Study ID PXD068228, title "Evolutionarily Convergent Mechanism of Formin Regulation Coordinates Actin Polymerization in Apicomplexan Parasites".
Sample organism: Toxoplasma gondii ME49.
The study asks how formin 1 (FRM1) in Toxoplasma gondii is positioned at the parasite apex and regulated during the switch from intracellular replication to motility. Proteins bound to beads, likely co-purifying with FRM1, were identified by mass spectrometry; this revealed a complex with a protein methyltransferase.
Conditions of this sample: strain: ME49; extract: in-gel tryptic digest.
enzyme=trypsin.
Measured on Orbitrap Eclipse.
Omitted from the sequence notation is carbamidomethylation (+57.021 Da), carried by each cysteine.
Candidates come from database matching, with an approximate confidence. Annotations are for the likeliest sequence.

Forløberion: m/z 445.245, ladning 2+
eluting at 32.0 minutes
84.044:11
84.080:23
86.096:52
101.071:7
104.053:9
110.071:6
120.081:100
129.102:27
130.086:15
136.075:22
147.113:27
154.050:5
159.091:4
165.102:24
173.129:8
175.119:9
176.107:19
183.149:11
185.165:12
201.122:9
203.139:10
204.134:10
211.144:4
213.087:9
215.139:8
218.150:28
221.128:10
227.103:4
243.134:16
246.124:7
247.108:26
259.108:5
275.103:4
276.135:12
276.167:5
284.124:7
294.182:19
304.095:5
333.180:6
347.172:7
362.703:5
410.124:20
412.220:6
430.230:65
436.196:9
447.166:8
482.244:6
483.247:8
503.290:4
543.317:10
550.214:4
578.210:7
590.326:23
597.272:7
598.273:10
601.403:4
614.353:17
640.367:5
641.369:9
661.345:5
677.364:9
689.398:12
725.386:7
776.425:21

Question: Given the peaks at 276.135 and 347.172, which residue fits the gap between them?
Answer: The interval measures 71.037 and matches alanine (A), residue mass 71.037.

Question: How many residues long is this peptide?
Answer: The peptide is 8 residues long.

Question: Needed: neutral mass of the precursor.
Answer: Mass (neutral) 888.475 Da, computed as (m/z − 1.00728) × 2.

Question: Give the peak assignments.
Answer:
147.113	y1
218.150	y2
333.180	y3
430.230	y4
543.317	y5
614.353	y6
276.135	b2
347.172	b3
129.102	y1-H2O
130.086	y1-NH3
201.122	y2-NH3
412.220	y4-H2O
725.386	y7-NH3
362.703	y7-H2O^2
259.108	b2-NH3
183.149	int LP-CO
211.144	int LP
213.087	int PD
284.124	int PDA
84.044	imm. Q-NH3
84.080	imm. K-NH3
86.096	imm. L/I
101.071	imm. Q
120.081	imm. F

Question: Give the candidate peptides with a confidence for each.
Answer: FQALPDAK
Confidence: almost certain